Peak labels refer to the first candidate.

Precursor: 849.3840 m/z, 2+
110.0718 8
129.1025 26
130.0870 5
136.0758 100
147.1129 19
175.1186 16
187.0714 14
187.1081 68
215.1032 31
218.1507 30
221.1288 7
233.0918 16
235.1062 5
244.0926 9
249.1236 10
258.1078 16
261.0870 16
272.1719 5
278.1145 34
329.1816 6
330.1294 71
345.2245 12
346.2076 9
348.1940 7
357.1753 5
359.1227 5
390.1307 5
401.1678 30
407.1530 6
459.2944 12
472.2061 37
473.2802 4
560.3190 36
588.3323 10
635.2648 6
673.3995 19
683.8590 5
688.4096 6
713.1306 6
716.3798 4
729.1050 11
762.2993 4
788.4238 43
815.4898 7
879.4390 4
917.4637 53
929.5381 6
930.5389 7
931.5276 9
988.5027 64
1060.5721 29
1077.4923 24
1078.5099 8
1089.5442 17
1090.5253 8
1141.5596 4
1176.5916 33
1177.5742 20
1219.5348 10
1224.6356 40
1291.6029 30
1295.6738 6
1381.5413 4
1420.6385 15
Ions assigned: 175.12 -> y1 +R, 345.22 -> y3 +GL, 473.28 -> y4 +Q, 560.32 -> y5 +S, 673.40 -> y6 +I, 788.42 -> y7 +D, 917.46 -> y8 +E, 988.50 -> y9 +A, 1089.54 -> y10 +T, 1176.59 -> y11 +S, 1291.60 -> y12 +D, 1420.64 -> y13 +E, 278.11 -> b2 +YN, 407.15 -> b3 +E, 261.09 -> b2-NH3, 390.13 -> b3-NH3, 244.09 -> NE internal, 329.18 -> ISQ internal, 136.08 -> Imm-Y
Best hit: YNEDSTAEDISQGLR (confident)
Modified residues: none
Monoisotopic mass: 1696.7540 Da
Matched intensity: 44%
Backbone bonds with an ion: 12 of 14
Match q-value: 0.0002
Taxon: Trypanosoma brucei
Order not fixed by the main ion series: Y1-N2, G13-L14

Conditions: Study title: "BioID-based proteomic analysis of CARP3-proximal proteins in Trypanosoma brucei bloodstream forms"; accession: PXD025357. The origin of the sample is Trypanosoma brucei. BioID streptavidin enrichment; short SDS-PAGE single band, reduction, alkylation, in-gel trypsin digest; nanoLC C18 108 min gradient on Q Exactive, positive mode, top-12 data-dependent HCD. The digesting enzyme was trypsin. Data acquired on Q Exactive. The software merged each recognised isotope cluster into one peak at charge 1.